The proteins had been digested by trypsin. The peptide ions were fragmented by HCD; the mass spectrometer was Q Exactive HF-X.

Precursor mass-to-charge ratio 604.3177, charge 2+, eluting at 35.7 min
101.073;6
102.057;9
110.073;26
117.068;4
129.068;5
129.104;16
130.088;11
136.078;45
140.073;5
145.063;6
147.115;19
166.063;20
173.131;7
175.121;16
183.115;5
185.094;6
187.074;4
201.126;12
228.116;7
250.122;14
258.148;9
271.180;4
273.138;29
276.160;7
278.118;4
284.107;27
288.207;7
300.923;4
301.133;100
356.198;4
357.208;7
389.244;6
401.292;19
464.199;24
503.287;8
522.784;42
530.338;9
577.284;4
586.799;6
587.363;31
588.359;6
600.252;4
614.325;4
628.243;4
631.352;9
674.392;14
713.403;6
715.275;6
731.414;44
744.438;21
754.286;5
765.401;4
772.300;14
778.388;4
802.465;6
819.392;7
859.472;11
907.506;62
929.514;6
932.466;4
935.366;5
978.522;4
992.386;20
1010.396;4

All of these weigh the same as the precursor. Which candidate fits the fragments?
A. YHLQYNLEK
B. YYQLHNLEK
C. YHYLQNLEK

C. Series b and y, matched ions: 9 for A, 7 for B and 13 for C.

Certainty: 99%
Marked peaks:
| m/z | ion |
|---|---|
| 101.073 | imm. Q |
| 102.057 | imm. E |
| 110.073 | imm. H |
| 129.104 | y_1-H2O+ |
| 130.088 | y_1-NH3+ |
| 136.078 | imm. Y |
| 147.115 | y_1+ |
| 258.148 | y_2-H2O+ |
| 273.138 | a_2+ |
| 276.160 | y_2+ |
| 301.133 | b_2+ |
| 356.198 | int. LQN |
| 389.244 | y_3+ |
| 464.199 | b_3+ |
| 503.287 | y_4+ |
| 522.784 | y_8++ |
| 577.284 | b_4+ |
| 614.325 | y_5-NH3+ |
| 631.352 | y_5+ |
| 744.438 | y_6+ |
| 819.392 | b_6+ |
| 907.506 | y_7+ |
| 932.466 | b_7+ |